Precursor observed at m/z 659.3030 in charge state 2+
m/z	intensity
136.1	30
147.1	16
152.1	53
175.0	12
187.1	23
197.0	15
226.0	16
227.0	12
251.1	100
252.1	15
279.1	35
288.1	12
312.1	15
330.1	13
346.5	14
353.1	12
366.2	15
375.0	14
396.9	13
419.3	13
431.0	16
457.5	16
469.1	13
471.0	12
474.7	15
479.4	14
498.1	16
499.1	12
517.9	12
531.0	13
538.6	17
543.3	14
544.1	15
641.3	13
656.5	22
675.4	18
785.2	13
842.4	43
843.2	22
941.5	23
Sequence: DYVGELS(+79.97)VDLK (secure)
Elemental formula: C55H89N12O23P
Precursor mass error: +1.0 ppm
Matched intensity: 44%
Bond coverage: 5 of 10
From protein: Vascular endothelial growth factor receptor 2 (Kdr, P35918)
Residues: 948-958
Species: Mus musculus
Precursor neutral mass: 1316.591 Da
Order taken from the database: D1-Y2, G4-L6, S7-V8, D9-L10
Annotation: 136.1 = imm. Y, 147.1 = y_1, 251.1 = a_2, 279.1 = b_2, 375.0 = y_3, 471.0 = y_8^2+, 543.3 = y_5-H3PO4, 641.3 = y_5, 656.5 = y_6-H3PO4, 842.4 = y_8-H3PO4, 843.2 = y_8-H3PO4 M+1, 941.5 = y_9-H3PO4

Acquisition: Organism of origin: Mus musculus. Sample details: material: endothelial cells; extract: phosphopeptide enrichment, Fe-NTA. MS instrument: Orbitrap Fusion Lumos. The fragment scans are low resolution (about ±0.5 m/z).